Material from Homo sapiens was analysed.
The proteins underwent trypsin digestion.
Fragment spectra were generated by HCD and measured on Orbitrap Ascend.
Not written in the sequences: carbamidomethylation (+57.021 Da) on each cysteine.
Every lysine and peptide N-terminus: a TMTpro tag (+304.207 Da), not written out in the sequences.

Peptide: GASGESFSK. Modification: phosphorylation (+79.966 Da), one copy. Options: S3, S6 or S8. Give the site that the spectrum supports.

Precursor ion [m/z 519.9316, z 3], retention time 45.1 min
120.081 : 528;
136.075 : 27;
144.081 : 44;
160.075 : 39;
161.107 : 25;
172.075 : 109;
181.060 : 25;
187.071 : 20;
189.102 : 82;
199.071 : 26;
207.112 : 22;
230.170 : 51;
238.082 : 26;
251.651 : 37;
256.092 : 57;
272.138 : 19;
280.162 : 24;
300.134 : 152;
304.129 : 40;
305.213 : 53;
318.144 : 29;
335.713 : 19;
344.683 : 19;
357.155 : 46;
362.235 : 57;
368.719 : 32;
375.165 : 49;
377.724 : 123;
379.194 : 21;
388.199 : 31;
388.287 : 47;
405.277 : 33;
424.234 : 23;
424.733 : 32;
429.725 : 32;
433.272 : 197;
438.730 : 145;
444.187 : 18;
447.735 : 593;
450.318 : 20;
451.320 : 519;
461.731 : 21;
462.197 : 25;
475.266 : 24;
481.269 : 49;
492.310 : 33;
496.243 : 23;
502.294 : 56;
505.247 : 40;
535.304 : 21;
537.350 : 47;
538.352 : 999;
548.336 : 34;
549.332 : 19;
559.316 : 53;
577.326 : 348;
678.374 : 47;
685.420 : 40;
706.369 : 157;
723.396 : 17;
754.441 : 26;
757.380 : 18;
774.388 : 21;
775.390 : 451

The site that agrees with y2 at 538.352 and y3 at 685.420 is S6 and not S8. Looking at b4 at 577.326 and b5 at 706.369, the match is with S6, not with S3. The answer is S6, corresponding to GASGES(+79.97)FSK.

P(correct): 98%
Peak labels:
y1 451.320
y2 538.352
y3 685.420
b1 362.235
b2 433.272
b4 577.326
b5 706.369
y4-H3PO4 754.441
y4-H3PO4++ 377.724
b3-H2O 502.294
b4-H2O 559.316
b6-H3PO4 775.390
a2 405.277
a3 492.310
a4 549.332
a5 678.374
int(GE) 187.071
imm(F) 120.081
cleaved tag 305.213